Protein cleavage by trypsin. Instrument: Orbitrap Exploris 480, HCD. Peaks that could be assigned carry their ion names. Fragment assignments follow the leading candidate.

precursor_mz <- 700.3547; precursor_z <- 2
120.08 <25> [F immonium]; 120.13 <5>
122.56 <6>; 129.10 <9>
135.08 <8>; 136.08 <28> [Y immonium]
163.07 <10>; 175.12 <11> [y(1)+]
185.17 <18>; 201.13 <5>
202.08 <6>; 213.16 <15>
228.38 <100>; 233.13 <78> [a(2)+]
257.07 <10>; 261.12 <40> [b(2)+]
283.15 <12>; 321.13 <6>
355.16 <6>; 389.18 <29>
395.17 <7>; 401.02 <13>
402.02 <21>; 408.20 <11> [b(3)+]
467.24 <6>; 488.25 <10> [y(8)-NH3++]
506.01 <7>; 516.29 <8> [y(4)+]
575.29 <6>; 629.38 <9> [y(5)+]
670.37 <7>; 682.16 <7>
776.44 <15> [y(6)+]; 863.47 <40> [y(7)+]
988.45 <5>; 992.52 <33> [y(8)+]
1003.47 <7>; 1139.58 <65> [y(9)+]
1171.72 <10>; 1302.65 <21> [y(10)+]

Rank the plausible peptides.
PYFESFINNLR (firm, 99%)

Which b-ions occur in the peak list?
b2 and b3.

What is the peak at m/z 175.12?
The ion y(1)+ accounts for m/z 175.12: the last residue (R), charge 1+.

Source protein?
Keratin, type II cytoskeletal 1 (KRT1, P04264, Homo sapiens), residues 229 to 239.